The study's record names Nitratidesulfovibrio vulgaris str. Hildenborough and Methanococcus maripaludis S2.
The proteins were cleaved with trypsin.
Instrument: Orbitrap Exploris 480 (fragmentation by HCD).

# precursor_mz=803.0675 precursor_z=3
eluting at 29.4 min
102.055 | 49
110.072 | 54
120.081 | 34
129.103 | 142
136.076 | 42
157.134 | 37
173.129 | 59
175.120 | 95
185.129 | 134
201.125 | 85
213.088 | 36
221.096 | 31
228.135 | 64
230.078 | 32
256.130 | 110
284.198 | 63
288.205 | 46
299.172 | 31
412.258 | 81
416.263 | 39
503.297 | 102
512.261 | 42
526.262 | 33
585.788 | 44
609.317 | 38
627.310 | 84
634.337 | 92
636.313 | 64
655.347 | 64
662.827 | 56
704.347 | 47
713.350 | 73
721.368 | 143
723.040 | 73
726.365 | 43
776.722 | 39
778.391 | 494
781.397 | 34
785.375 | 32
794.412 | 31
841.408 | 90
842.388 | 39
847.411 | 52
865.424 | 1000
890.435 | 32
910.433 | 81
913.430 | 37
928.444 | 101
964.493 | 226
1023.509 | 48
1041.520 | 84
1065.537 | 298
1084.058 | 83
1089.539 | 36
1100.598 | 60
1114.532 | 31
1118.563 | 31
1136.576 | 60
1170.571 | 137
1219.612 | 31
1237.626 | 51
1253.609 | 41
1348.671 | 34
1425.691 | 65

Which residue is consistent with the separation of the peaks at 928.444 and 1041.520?
The interval measures 113.076 and matches leucine or isoleucine (L/I), residue mass 113.084.

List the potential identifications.
* IAVQGGEGESLETATVSGSMSQLR 99%

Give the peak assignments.
865.424: y_8, 778.391: y_7, 1065.537: y_10, 964.493: y_9, 721.368: y_6, 1170.571: b_12, 185.129: b_2, 503.297: y_4, 928.444: b_10, 175.120: y_1, 634.337: y_5, 841.408: b_9, 201.125: internal SL, 1041.520: b_11, 910.433: b_10-H2O, 412.258: b_4, 1425.691: b_15-H2O, 655.347: b_7, 228.135: internal VQ, 284.198: b_3, 1136.576: y_11, 173.129: internal SL-CO, 847.411: y_8-H2O, 1237.626: y_12, 102.055: imm(E), 1023.509: b_11-H2O, 704.347: y_6-NH3, 288.205: y_2, 1253.609: b_13-H2O, 416.263: y_3, 157.134: a_2, 1348.671: y_13-H2O, 1219.612: y_12-H2O, 1118.563: y_11-H2O, 299.172: internal AVQ